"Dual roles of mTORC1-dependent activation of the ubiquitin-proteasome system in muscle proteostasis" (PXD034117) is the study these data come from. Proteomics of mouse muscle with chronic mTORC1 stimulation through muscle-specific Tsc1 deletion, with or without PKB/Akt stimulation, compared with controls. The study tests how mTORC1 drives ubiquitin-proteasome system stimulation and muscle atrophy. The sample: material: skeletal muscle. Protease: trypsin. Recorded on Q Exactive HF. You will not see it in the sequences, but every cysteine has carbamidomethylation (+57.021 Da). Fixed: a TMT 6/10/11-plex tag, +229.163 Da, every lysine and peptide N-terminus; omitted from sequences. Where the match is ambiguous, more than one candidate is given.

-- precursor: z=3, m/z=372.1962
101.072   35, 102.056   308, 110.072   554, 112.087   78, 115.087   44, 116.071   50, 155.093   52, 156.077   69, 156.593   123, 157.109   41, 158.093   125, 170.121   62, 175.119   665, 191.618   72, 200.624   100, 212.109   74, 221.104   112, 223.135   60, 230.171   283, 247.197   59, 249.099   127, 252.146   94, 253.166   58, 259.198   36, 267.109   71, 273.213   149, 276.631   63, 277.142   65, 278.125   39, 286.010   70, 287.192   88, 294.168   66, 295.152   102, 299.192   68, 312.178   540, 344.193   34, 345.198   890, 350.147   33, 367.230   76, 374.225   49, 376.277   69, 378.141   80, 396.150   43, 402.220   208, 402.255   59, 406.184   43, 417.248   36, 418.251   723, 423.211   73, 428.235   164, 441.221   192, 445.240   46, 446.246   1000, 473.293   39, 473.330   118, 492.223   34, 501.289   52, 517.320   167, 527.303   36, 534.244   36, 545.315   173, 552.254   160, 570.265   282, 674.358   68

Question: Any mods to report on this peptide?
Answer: No, none to report.

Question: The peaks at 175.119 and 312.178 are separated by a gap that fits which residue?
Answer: A gap of 137.059 fits histidine (H), residue mass 137.059.

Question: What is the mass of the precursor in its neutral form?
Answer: The calculation (m/z − 1.00728) × 3 returns 1113.567 Da.

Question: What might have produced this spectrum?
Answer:
1) DTVEEHR (prob. 0.99)

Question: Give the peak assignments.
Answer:
* 175.119 = y1 +R
* 312.178 = y2 +H
* 156.593 = y2++
* 441.221 = y3 +E
* 570.265 = y4 +E
* 345.198 = b1 +D
* 446.246 = b2 +T
* 545.315 = b3 +V
* 674.358 = b4 +E
* 157.109 = y1-H2O
* 158.093 = y1-NH3
* 294.168 = y2-H2O
* 295.152 = y2-NH3
* 423.211 = y3-H2O
* 212.109 = y3-H2O++
* 552.254 = y4-H2O
* 276.631 = y4-H2O++
* 428.235 = b2-H2O
* 527.303 = b3-H2O
* 418.251 = a2
* 517.320 = a3
* 249.099 = EH-H2O internal
* 267.109 = EH internal
* 378.141 = EEH-H2O internal
* 396.150 = EEH internal
* 102.056 = immonium E
* 110.072 = immonium H
* 112.087 = immonium R-NH3
* 230.171 = whole tag